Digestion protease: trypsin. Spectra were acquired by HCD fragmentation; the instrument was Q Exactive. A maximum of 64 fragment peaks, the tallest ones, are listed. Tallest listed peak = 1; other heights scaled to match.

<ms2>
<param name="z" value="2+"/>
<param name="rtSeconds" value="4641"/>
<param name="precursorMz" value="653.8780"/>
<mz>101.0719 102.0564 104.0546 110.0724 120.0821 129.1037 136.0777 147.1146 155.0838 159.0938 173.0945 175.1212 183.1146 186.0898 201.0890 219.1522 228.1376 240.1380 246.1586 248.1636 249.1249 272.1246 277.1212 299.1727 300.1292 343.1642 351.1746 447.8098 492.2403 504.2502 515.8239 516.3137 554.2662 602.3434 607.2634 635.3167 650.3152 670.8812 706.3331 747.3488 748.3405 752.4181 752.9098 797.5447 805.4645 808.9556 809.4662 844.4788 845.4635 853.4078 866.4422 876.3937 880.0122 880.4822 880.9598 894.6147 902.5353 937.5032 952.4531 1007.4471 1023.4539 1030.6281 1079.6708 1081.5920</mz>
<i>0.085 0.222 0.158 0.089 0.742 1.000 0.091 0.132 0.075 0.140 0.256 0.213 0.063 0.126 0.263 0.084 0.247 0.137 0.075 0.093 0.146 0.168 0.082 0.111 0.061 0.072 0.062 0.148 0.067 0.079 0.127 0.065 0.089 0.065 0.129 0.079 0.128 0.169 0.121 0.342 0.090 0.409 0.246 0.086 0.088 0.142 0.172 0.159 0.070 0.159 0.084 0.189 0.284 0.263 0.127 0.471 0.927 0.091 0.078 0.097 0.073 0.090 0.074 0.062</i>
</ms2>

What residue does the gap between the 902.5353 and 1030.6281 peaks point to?
The observed gap, 128.0928, agrees with the residue mass of lysine (K), 128.0950.

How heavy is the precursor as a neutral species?
Take the m/z, subtract 1.00728, multiply what remains by 2, and you get 1305.741 Da.

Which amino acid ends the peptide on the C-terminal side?
Arginine [R].

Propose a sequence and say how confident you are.
FEKPFLWLAR
Reliability: 99%
Not ruled out: n/a

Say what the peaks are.
102.06 is E immonium; 120.08 is F immonium; 159.09 is W immonium; 175.12 is y1; 246.16 is y2; 249.12 is a2; 277.12 is b2; 515.82 is y8(2+); 902.54 is y7; 1030.63 is y8

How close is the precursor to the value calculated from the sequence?
The m/z should be 653.8690 in theory, so the error is +13.8 ppm.

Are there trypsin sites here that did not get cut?
None.